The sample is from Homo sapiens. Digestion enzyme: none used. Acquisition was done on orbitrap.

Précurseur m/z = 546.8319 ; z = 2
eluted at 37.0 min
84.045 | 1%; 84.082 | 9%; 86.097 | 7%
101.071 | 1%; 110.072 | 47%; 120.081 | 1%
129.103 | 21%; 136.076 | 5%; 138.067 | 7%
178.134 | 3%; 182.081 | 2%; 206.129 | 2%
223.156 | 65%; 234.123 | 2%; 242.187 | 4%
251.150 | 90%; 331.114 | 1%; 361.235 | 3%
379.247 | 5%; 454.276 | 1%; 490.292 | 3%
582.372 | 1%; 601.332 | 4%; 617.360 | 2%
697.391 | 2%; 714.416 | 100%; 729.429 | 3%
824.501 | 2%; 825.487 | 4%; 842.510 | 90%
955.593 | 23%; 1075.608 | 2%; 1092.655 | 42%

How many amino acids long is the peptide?
Residues: 9.

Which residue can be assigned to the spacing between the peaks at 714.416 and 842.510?
The observed gap, 128.094, agrees with the residue mass of lysine (K), 128.095.

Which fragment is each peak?
y5 617.360
y6 714.416
y7 842.510
y8 955.593
b2 251.150
b3 379.247
y6-NH3 697.391
y7-H2O 824.501
y7-NH3 825.487
b3-H2O 361.235
a2 223.156
parent 1092.655
int LK 242.187
int PISR 454.276
imm E-H2O 84.045
imm K-NH3 84.082
imm L/I 86.097
imm H 110.072

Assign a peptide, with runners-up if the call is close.
1. HLKPISREL (99%)

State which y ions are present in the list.
y5, y6, y7 and y8.

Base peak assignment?
The identity of the m/z 714.416 peak is y6: the last 6 residues (PISREL), charge 1+.

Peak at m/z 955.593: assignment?
The peak at m/z 955.593 is y8: the last 8 residues (LKPISREL), charge 1+.